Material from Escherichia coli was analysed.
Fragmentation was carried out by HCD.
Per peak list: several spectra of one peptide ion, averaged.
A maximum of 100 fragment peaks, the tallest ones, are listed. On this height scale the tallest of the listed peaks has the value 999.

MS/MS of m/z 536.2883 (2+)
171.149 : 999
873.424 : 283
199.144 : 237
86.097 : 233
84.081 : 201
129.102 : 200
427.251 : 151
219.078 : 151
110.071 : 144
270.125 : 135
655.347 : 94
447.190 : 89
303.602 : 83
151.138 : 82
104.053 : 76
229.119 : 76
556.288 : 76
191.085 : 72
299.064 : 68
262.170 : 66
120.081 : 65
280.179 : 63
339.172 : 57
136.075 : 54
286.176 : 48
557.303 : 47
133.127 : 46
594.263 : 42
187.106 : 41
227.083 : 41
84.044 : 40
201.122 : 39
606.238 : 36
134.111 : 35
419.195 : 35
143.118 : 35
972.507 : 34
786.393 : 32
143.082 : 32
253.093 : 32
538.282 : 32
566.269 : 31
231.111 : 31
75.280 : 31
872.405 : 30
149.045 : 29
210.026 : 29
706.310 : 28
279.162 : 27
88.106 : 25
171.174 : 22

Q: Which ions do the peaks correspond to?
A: 151.138 [y1 +K[+4.0251]]; 280.179 [y2 +E]; 427.251 [y3 +F]; 556.288 [y4 +E]; 655.347 [y5 +V]; 786.393 [y6 +M]; 873.424 [y7 +S]; 972.507 [y8 +V]; 199.144 [b2 +VV]; 286.176 [b3 +S]; 133.127 [y1-H2O]; 134.111 [y1-NH3]; 262.170 [y2-H2O]; 538.282 [y4-H2O]; 171.149 [a2]; 187.106 [VS internal]; 191.085 [SM-CO internal]; 201.122 [VE-CO internal]; 219.078 [SM internal]; 229.119 [VE internal]; 231.111 [MV internal]; 447.190 [SMVE internal]; 84.044 [imm(E-H2O)]; 104.053 [imm(M)]; 120.081 [imm(F)]

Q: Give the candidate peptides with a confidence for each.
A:
1. VVSMVEFEK[+4.0251], near certain

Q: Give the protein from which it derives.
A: ATP-dependent zinc metalloprotease FtsH (ftsH, P0AAI3), residues 379 to 387.

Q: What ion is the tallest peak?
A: Peak m/z 171.149 -> a2: the first 2 residues (VV), charge 1+, minus CO.

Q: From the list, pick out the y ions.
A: y1, y2, y3, y4, y5, y6, y7 and y8.

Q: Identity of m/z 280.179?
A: The signal at m/z 280.179 corresponds to y2, namely the last 2 residues (EK), charge 1+.